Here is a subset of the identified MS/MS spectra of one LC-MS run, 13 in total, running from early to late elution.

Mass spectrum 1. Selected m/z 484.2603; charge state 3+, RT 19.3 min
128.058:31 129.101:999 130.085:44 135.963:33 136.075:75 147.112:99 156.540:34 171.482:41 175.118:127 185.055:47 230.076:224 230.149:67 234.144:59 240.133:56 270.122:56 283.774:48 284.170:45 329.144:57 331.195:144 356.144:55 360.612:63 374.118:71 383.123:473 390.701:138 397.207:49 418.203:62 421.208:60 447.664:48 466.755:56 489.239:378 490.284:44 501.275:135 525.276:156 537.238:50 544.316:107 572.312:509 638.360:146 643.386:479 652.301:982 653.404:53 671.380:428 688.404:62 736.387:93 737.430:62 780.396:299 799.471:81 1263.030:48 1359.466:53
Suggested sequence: RVTSGAVKYANER (prob. 99%)
PTMs: none; Bonds covered: 7 of 12
Ions assigned: {"136.075": "Imm-Y", "175.118": "y1", "390.701": "y6^2", "418.203": "y3", "489.239": "y4", "501.275": "b5", "544.316": "a6", "572.312": "b6", "643.386": "a7", "652.301": "y5", "671.380": "b7", "780.396": "y6", "799.471": "b8"}

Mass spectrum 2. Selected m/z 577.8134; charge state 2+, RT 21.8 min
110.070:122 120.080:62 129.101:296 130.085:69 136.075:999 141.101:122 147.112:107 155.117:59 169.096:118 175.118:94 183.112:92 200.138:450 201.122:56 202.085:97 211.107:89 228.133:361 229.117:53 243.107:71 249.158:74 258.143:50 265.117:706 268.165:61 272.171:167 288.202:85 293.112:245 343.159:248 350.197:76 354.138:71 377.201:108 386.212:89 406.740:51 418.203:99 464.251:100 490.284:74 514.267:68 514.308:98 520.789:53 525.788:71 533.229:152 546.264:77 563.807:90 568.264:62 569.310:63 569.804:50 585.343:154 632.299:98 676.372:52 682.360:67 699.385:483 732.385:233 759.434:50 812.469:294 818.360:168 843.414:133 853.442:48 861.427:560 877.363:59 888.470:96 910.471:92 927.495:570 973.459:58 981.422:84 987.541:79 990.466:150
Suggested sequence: NLDINAKNPR (prob. 99%)
PTMs: none; Bonds covered: 9 of 9
Ions assigned: {"175.118": "y1", "200.138": "a2", "211.107": "b2-NH3", "228.133": "b2", "272.171": "y2", "343.159": "b3", "350.197": "y6^2", "386.212": "y3", "406.740": "y7^2", "464.251": "y8^2", "514.308": "y4", "520.789": "y9^2", "585.343": "y5", "682.360": "y6-NH3", "699.385": "y6", "812.469": "y7", "910.471": "y8-NH3", "927.495": "y8"}

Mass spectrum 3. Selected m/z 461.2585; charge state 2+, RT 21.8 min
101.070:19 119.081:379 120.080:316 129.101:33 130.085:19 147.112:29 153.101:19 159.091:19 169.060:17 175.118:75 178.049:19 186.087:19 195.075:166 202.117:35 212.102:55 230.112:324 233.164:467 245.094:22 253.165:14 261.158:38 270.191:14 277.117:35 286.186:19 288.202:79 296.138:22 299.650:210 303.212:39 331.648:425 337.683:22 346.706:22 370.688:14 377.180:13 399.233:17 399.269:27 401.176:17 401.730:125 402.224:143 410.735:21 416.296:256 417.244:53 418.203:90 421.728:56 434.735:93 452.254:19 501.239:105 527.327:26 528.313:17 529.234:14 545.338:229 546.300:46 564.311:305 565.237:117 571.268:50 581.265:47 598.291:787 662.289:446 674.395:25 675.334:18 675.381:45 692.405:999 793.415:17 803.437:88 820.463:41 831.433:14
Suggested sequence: TQFELRK (prob. 99%)
PTMs: none; Bonds covered: 6 of 6
Ions assigned: {"101.070": "Imm-Q", "120.080": "Imm-F", "129.101": "y1-H2O", "130.085": "y1-NH3", "147.112": "y1", "202.117": "a2", "212.102": "b2-H2O", "230.112": "b2", "286.186": "y2-NH3", "303.212": "y2", "346.706": "y5^2", "377.180": "b3", "399.233": "int. ELR", "399.269": "y3-NH3", "401.730": "y6-H2O^2", "402.224": "y6-NH3^2", "410.735": "y6^2", "416.296": "y3", "452.254": "p-H2O^2", "527.327": "y4-H2O", "528.313": "y4-NH3", "545.338": "y4", "546.300": "int. FELR", "674.395": "y5-H2O", "675.381": "y5-NH3", "692.405": "y5", "803.437": "y6-NH3", "820.463": "y6"}

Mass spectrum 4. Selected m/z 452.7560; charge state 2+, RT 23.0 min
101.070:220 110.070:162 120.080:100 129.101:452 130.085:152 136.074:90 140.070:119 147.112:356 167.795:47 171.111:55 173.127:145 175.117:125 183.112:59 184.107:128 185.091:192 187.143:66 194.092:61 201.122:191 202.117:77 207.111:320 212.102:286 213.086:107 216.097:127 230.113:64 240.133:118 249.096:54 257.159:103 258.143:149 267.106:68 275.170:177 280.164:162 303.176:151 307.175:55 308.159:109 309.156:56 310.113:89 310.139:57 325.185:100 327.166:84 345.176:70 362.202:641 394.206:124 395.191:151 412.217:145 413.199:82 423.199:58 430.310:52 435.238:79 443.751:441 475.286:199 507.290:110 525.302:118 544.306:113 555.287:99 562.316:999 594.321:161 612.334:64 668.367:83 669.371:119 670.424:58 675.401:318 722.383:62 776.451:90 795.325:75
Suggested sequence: QTISLSQK (prob. 99%)
PTMs: none; Bonds covered: 7 of 7
Ions assigned: {"101.070": "a1", "129.101": "y1-H2O", "130.085": "y1-NH3", "147.112": "y1", "173.127": "int. IS-CO", "183.112": "int. IS-H2O", "201.122": "int. IS", "202.117": "a2", "212.102": "b2-H2O", "213.086": "b2-NH3", "216.097": "int. SQ", "230.113": "b2", "257.159": "y2-H2O", "258.143": "y2-NH3", "275.170": "y2", "325.185": "b3-H2O", "345.176": "y3-NH3", "362.202": "y3", "412.217": "b4-H2O", "413.199": "b4-NH3", "443.751": "p-H2O^2", "475.286": "y4", "525.302": "b5-H2O", "544.306": "y5-H2O", "562.316": "y5", "612.334": "b6-H2O", "675.401": "y6", "776.451": "y7"}

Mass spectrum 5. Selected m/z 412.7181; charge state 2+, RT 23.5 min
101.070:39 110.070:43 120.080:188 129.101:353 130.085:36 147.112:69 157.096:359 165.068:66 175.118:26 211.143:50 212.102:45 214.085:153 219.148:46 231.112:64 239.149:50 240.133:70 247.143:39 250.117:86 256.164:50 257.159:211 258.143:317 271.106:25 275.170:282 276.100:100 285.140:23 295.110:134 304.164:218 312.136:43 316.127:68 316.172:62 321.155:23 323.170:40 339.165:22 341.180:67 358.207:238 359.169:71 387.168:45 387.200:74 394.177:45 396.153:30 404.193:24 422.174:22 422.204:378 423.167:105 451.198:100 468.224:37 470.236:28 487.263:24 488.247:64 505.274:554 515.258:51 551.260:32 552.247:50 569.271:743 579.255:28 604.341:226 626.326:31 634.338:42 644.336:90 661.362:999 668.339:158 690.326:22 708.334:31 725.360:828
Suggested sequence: VGVFM[Oxidation]QK (prob. 99%)
PTMs: oxidation on M5; Bonds covered: 6 of 6
Ions assigned: {"101.070": "Imm-Q", "120.080": "Imm-F", "129.101": "a2", "130.085": "y1-NH3", "147.112": "y1", "157.096": "b2", "219.148": "int. VF-CO", "247.143": "int. VF", "256.164": "b3", "257.159": "y2-H2O", "258.143": "y2-NH3", "275.170": "y2", "276.100": "int. M[Oxidation]Q", "285.140": "y4^2", "295.110": "int. FM[Oxidation]", "304.164": "int. GVF", "358.207": "y3-CH4SO", "394.177": "int. VFM[Oxidation]", "404.193": "y3-H2O", "422.204": "y3", "423.167": "int. FM[Oxidation]Q", "451.198": "int. GVFM[Oxidation]", "505.274": "y4-CH4SO", "551.260": "y4-H2O", "552.247": "y4-NH3", "569.271": "y4", "604.341": "y5-CH4SO", "661.362": "y6-CH4SO", "668.339": "y5", "708.334": "y6-NH3", "725.360": "y6"}

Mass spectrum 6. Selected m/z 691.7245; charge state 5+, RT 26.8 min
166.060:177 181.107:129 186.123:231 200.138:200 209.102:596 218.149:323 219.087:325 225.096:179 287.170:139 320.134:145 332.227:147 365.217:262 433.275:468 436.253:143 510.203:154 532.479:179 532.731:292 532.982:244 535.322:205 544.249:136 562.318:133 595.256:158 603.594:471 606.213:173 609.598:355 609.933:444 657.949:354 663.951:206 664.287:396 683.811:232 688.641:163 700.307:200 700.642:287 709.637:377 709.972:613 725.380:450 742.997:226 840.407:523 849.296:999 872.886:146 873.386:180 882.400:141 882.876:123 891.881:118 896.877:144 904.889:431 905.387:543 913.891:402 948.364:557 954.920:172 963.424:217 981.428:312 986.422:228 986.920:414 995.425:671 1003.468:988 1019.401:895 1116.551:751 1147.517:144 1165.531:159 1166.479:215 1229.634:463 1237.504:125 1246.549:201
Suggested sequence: HAETTM[Oxidation]ANHFRPDNTSYHVIIYDYETGKK (prob. 90%)
PTMs: oxidation on M6; Bonds covered: 12 of 28
Ions assigned: {"181.107": "a2", "186.123": "int. GK", "209.102": "b2", "287.170": "int. TGK", "320.134": "b3-H2O", "332.227": "y3", "433.275": "y4", "562.318": "y5", "609.598": "b16^3", "609.933": "b16^3 isotope", "663.951": "b17^3", "664.287": "b17^3 isotope", "709.637": "b18^3", "709.972": "b18^3 isotope", "725.380": "y6", "840.407": "y7", "904.889": "b16-H2O^2", "905.387": "b16-NH3^2", "913.891": "b16^2", "986.422": "b17-H2O^2", "986.920": "b17-NH3^2", "995.425": "b17^2", "1003.468": "y8", "1116.551": "y9", "1229.634": "y10"}

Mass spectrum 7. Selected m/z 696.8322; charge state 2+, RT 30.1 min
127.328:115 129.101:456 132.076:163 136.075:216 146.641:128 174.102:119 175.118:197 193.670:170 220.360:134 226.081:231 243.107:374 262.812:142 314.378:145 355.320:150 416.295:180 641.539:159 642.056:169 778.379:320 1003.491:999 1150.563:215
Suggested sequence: NQFPQFNENVR (prob. 90%)
PTMs: none; Bonds covered: 4 of 10
Ions assigned: {"175.118": "y1", "226.081": "b2-NH3", "243.107": "b2", "778.379": "y6", "1003.491": "y8", "1150.563": "y9"}

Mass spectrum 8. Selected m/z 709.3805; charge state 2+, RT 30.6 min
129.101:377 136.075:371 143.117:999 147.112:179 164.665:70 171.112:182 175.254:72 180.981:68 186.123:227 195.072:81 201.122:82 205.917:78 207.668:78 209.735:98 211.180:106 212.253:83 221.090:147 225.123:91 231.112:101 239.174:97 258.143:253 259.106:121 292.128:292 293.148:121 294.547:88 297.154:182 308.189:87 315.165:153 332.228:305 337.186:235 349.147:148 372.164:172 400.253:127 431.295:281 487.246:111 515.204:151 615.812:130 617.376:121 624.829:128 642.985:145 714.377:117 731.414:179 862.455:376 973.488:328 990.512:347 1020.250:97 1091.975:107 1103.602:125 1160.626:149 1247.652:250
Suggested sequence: GISGLQMNWVGKK (prob. 99%)
PTMs: none; Bonds covered: 10 of 12
Ions assigned: {"129.101": "y1-H2O", "143.117": "a2", "147.112": "y1", "171.112": "b2", "186.123": "int. GK", "201.122": "int. IS", "258.143": "b3", "297.154": "b4-H2O", "315.165": "b4", "332.228": "y3", "431.295": "y4", "487.246": "y8-NH3^2", "615.812": "y11-NH3^2", "617.376": "y5", "731.414": "y6", "862.455": "y7", "973.488": "y8-NH3", "990.512": "y8", "1103.602": "y9", "1160.626": "y10", "1247.652": "y11"}

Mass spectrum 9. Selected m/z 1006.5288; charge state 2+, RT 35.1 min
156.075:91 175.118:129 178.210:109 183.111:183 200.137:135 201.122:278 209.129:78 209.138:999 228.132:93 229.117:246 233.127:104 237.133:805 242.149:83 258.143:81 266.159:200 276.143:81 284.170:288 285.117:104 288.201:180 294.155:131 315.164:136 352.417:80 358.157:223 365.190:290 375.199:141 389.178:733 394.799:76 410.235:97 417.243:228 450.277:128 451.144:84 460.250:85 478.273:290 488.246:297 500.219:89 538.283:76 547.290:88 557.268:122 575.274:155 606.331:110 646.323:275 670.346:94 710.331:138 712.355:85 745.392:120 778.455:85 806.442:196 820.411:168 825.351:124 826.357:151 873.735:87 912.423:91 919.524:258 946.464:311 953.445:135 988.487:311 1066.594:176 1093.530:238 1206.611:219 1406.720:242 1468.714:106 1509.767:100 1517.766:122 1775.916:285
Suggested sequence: HVGAIQSLLFSNVSFQHK (prob. 99%)
PTMs: none; Bonds covered: 11 of 17
Ions assigned: {"183.111": "int. SL-H2O", "201.122": "int. SL", "209.138": "a2", "228.132": "int. VGA", "237.133": "b2", "242.149": "int. IQ", "266.159": "a3", "276.143": "b3-H2O", "284.170": "y2", "294.155": "b3", "365.190": "b4", "450.277": "a5", "478.273": "b5", "500.219": "int. SFQH", "606.331": "b6", "646.323": "y5", "745.392": "y6", "806.442": "b8", "919.524": "b9", "946.464": "y8", "1066.594": "b10", "1093.530": "y9", "1206.611": "y10", "1406.720": "y12", "1517.766": "y13-NH3", "1775.916": "y16"}

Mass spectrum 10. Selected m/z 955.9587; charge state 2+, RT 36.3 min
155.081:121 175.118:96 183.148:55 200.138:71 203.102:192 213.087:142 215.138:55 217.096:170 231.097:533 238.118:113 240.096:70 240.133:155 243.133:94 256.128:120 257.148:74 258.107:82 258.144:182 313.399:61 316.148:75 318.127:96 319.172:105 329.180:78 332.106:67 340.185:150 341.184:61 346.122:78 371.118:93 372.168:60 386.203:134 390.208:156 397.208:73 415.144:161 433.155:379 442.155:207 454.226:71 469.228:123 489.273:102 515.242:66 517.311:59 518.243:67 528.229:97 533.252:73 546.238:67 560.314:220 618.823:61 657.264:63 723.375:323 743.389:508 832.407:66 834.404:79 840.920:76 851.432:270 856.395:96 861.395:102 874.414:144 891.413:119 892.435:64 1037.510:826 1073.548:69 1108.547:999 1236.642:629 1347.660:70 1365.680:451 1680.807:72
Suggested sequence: TESDIEKAWQYAVAGSR (prob. 99%)
PTMs: none; Bonds covered: 14 of 16
Ions assigned: {"175.118": "y1", "200.138": "int. KA", "203.102": "a2", "213.087": "b2-H2O", "215.138": "int. IE-CO", "231.097": "b2", "240.133": "int. EK-H2O", "243.133": "int. IE", "258.144": "int. EK", "316.148": "int. SDI", "318.127": "b3", "319.172": "y3", "329.180": "int. EKA", "332.106": "int. ESD", "390.208": "y4", "415.144": "b4-H2O", "433.155": "b4", "489.273": "y5", "518.243": "a5", "528.229": "b5-H2O", "546.238": "b5", "560.314": "y6", "618.823": "y11^2", "657.264": "b6-H2O", "723.375": "y7", "832.407": "y15-NH3^2", "834.404": "y8-NH3", "840.920": "y15^2", "851.432": "y8", "856.395": "b8-H2O", "874.414": "b8", "1037.510": "y9", "1108.547": "y10", "1236.642": "y11", "1347.660": "y12-H2O", "1365.680": "y12"}

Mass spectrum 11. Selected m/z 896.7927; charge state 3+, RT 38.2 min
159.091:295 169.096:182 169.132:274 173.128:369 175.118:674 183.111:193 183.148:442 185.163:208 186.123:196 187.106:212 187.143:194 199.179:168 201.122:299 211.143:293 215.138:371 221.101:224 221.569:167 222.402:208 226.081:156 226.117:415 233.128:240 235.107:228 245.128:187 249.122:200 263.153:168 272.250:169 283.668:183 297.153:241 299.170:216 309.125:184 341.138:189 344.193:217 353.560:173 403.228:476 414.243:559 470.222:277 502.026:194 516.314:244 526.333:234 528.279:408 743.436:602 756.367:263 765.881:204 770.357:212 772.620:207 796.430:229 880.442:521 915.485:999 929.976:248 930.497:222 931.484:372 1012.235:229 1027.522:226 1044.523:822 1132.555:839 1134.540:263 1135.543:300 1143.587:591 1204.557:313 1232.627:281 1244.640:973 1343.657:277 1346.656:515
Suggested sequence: KGQLVQEFSDVNVTVEGDQVLVER (prob. 99%)
PTMs: none; Bonds covered: 12 of 23
Ions assigned: {"169.096": "b2-NH3", "175.118": "y1", "186.123": "b2", "297.153": "b3-NH3", "299.170": "int. GQL", "403.228": "y3", "516.314": "y4", "526.333": "b5", "743.436": "y6", "915.485": "y8", "930.497": "b8", "1044.523": "y9", "1132.555": "b10", "1143.587": "y10", "1244.640": "y11"}

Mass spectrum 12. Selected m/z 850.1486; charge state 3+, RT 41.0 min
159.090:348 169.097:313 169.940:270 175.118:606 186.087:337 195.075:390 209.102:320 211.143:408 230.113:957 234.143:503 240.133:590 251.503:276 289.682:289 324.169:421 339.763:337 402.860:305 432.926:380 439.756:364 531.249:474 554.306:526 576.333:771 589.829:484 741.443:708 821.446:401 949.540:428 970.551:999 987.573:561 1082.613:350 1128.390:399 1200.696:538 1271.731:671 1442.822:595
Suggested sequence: TQKGETVLIHAVAGGVGQILTQISK (prob. 90%)
PTMs: none; Bonds covered: 9 of 24
Ions assigned: {"186.087": "int. AGG", "230.113": "b2", "234.143": "y2", "554.306": "b10^2", "576.333": "y5", "589.829": "b11^2", "970.551": "b9", "987.573": "y9", "1200.696": "y12", "1271.731": "y13"}

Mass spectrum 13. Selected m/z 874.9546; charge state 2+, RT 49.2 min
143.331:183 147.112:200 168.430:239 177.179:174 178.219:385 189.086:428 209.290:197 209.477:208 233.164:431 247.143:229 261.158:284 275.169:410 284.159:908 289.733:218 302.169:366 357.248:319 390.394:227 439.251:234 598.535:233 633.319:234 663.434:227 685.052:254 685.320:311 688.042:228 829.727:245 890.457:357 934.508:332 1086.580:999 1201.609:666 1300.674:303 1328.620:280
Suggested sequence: TSIFVDPVLEMIEGAK (prob. 99%)
PTMs: none; Bonds covered: 8 of 15
Ions assigned: {"147.112": "y1", "189.086": "b2", "233.164": "int. IF-CO", "247.143": "int. FV", "261.158": "int. IF", "275.169": "y3", "284.159": "b3-H2O", "302.169": "b3", "439.251": "int. PVLE", "890.457": "y8", "1086.580": "y10", "1201.609": "y11", "1300.674": "y12"}

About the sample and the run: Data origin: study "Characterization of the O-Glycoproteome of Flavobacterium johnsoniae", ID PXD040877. Derived from Flavobacterium johnsoniae UW101. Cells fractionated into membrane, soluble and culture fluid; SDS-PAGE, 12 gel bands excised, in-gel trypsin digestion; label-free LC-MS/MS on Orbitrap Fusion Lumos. Sample conditions: strain: UW101; material: soluble fraction; extract: SDS-PAGE gel bands, trypsin digest. Protein cleavage by trypsin. MS/MS acquired on Orbitrap Fusion Lumos.